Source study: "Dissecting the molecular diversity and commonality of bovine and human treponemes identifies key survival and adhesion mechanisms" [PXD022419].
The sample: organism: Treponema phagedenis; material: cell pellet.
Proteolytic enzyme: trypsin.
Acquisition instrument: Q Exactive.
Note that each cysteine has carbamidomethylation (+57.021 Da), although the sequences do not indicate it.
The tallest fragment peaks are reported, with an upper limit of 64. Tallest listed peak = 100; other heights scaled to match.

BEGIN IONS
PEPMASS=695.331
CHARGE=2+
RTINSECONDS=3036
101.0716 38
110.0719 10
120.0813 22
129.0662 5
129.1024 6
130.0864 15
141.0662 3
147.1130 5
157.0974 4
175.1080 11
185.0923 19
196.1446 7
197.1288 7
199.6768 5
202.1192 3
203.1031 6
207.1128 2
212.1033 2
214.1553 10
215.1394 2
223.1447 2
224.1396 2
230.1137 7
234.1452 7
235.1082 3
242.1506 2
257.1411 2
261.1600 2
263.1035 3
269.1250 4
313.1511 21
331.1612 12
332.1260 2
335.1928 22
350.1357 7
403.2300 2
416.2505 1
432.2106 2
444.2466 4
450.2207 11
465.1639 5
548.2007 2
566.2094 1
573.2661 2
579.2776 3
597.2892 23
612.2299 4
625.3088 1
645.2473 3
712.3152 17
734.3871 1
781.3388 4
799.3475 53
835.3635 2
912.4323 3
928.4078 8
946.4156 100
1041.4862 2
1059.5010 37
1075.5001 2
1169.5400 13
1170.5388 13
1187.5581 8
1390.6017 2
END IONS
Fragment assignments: 147.11 = y1; 234.15 = y2; 335.19 = y3; 450.22 = y4; 597.29 = y5; 712.32 = y6; 799.35 = y7; 946.42 = y8; 1059.50 = y9; 1187.56 = y10; 203.10 = b2; 331.16 = b3; 444.25 = b4; 129.10 = y1-H2O; 130.09 = y1-NH3; 432.21 = y4-H2O; 579.28 = y5-H2O; 781.34 = y7-H2O; 928.41 = y8-H2O; 1041.49 = y9-H2O; 1169.54 = y10-H2O; 1170.54 = y10-NH3; 185.09 = b2-H2O; 313.15 = b3-H2O; 175.11 = a2; 416.25 = a4; 202.12 = int. TQ-CO; 207.11 = int. FS-CO; 212.10 = int. TQ-H2O; 214.16 = int. QI-CO; 230.11 = int. TQ; 235.11 = int. FS; 242.15 = int. QI; 261.16 = int. IF; 263.10 = int. DF; 332.13 = int. FSD-H2O; 350.14 = int. FSD; 465.16 = int. SDFD; 101.07 = imm(Q); 120.08 = imm(F)
Proposed sequence: TTQIFSDFDTSK (confident, 99%)
Theoretical neutral mass: 1388.6460 Da
Share of listed intensity explained: 87%
Backbone bonds with an ion: 10 of 11
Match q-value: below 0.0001
Protein: Uncharacterized protein TP-0789 domain-containing protein (TPE_1911, S5ZVP8)
Measured neutral mass: 1388.647 Da
Residues the ladder does not order: none